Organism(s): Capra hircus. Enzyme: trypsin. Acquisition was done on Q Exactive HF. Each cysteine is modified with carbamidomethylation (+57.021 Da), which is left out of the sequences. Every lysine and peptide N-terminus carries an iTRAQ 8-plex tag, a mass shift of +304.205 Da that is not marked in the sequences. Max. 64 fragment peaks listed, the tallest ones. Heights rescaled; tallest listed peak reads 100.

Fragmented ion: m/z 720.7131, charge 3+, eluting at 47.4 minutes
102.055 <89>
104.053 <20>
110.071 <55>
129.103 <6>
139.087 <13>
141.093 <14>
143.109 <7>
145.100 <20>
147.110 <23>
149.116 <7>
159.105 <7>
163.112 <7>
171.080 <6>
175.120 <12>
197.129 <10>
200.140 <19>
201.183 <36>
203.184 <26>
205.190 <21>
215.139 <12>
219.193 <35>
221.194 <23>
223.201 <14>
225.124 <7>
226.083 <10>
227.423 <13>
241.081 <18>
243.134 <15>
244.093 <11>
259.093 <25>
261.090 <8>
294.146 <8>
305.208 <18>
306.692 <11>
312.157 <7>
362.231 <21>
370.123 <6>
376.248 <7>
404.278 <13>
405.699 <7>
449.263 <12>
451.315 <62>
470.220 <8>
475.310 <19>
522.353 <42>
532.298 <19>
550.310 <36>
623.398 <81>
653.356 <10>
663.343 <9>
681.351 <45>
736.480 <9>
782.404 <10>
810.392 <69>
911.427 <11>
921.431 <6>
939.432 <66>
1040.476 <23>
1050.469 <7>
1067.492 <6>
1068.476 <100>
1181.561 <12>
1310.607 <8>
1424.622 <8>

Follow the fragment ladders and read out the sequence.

The neutral mass calculated from the precursor m/z 720.7131 and charge 3+ is 2159.117 Da.

y series, read from the C-terminus, beginning at water plus a proton (19.018):
y1 451.315: +432.297 = K(+304.21)
y2 522.353: +71.038 = A
y3 623.398: +101.045 = T
y4 736.480: +113.082 = L/I
Delta mass, final y ion to intact peptide (MH+): 1423.64 = a gap (residues unknown)

b ions: N-terminus first, starting mass one proton (1.007):
b1 362.231: +361.224 = G with the terminal +304.21
b2 449.263: +87.032 = S
b3 550.310: +101.047 = T
b4 681.351: +131.041 = M
b5 810.392: +129.041 = E
b6 939.432: +129.040 = E
b7 1068.476: +129.044 = E
b8 1181.561: +113.085 = L/I
b9 1310.607: +129.046 = E

From b 1310.607, y 736.480 and the neutral mass: 114.05 = N

The spectrum is assigned to GSTMEEELENITAK, calculated mass 2159.124 Da. The mass differences alone cannot distinguish L from I.

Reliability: almost certain, 99%
Marked peaks: Imm-E 102.055, Imm-M 104.053, int IT-H2O 197.129, int IT 215.139, int EN-H2O 226.083, int EE-H2O 241.081, int EL 243.134, int EN 244.093, int EE 259.093, int ME 261.090, intact tag 305.208, b1 362.231, b2 449.263, y1 451.315, y2 522.353, b3-H2O 532.298, b3 550.310, y3 623.398, a4 653.356, b4-H2O 663.343, b4 681.351, y4 736.480, b5 810.392, b6-H2O 921.431, b6 939.432, a7 1040.476, b7-H2O 1050.469, b7 1068.476, b8 1181.561, b9 1310.607